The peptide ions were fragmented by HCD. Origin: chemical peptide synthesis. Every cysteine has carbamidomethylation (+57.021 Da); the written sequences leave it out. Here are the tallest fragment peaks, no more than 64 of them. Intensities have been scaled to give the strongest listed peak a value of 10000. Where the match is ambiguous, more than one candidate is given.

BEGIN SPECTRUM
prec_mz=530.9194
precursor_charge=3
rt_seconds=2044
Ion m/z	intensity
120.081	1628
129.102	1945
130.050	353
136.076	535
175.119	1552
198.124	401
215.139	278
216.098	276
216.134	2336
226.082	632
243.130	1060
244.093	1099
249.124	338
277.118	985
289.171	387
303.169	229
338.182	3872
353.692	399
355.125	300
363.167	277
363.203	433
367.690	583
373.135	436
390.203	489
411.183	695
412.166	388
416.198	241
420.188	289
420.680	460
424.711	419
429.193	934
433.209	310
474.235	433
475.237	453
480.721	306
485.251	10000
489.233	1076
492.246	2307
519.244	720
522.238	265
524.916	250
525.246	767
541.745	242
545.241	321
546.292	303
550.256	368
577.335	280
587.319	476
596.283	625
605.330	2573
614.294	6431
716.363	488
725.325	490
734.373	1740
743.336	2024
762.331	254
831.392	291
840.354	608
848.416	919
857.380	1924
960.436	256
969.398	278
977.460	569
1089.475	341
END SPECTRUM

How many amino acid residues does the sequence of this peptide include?
It has 12 residues.

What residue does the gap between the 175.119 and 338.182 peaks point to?
Observed 163.063, residue mass 163.063, matched to tyrosine (Y).

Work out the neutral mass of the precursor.
Evaluating 3 × (m/z − 1.00728) gives 1589.736 Da.

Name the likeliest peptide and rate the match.
SKFELENEEFYR
Assignment confidence: 95%

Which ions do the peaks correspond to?
120.08 -> imm(F), 136.08 -> imm(Y), 175.12 -> y1, 198.12 -> b2-H2O, 216.10 -> int(EN-CO), 216.13 -> b2, 226.08 -> int(EN-H2O), 243.13 -> y3 2+, 244.09 -> int(EN), 249.12 -> int(FE-CO), 277.12 -> int(FE), 303.17 -> b5 2+, 338.18 -> y2, 355.13 -> int(ENE-H2O), 363.17 -> y5-H2O 2+, 363.20 -> b3, 367.69 -> b6 2+, 373.14 -> int(ENE), 390.20 -> int(FEL), 416.20 -> b7-NH3 2+, 420.19 -> y6-H2O 2+, 420.68 -> y6-NH3 2+, 424.71 -> b7 2+, 429.19 -> y6 2+, 474.24 -> b4-H2O, 480.72 -> b8-NH3 2+, 485.25 -> y3, 489.23 -> b8 2+, 492.25 -> b4, 519.24 -> int(FELE), 524.92 -> precursor-H2O 3+, 525.25 -> precursor-NH3 3+, 541.75 -> y8-NH3 2+, 545.24 -> b9-NH3 2+, 550.26 -> y8 2+, 577.34 -> a5, 587.32 -> b5-H2O, 596.28 -> y4-H2O, 605.33 -> b5, 614.29 -> y4, 716.36 -> b6-H2O, 725.33 -> y5-H2O, 734.37 -> b6, 743.34 -> y5, 831.39 -> b7-NH3, 840.35 -> y6-NH3, 848.42 -> b7, 857.38 -> y6, 960.44 -> b8-NH3, 969.40 -> y7-NH3, 977.46 -> b8, 1089.48 -> b9-NH3

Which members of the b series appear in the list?
b2, b3, b4, b5, b6, b7 and b8.

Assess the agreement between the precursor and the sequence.
Error in ppm: +0.1 (calculated m/z 530.9193).

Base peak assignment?
Ion y3 is the peak at m/z 485.251: the last 3 residues (FYR), charge 1+.